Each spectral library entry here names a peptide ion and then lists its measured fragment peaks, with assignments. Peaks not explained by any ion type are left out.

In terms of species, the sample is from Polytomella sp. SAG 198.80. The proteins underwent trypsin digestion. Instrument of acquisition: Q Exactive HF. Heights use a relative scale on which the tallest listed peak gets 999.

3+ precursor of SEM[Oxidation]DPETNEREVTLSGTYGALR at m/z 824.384
263.070 15 internal-M[Oxidation]D
579.322 11 y5
711.887 29 y13++
737.396 52 y7
776.404 10 y14++
833.429 21 y15++
875.445 31 y16-NH3++
883.955 120 y16++
937.504 59 y9
948.474 71 y17++
987.992 99 y18-H2O++
997.003 999 y18++
1038.556 66 y10
1054.508 140 y19++
1249.625 78 y12-NH3
Chance of being right: 99%

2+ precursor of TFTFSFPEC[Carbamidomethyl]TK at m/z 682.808
120.080 41 F immonium
129.102 19 y1-H2O
147.112 16 y1
221.127 290 a2
227.101 26 internal-PE
231.112 16 b2-H2O
249.122 114 b2
318.143 42 internal-TFS-H2O
332.155 66 b3-H2O
336.155 15 internal-TFS
350.169 36 b3
387.130 81 internal-PEC[Carbamidomethyl]
390.176 28 y3-H2O
408.188 147 y3
488.176 46 internal-PEC[Carbamidomethyl]T
519.216 16 y4-H2O
534.196 14 internal-FPEC[Carbamidomethyl]
537.231 33 y4
616.270 56 y5-H2O
634.281 999 y5
781.350 292 y6
868.379 485 y7
1015.448 262 y8
1116.495 303 y9
Chance of being right: 99%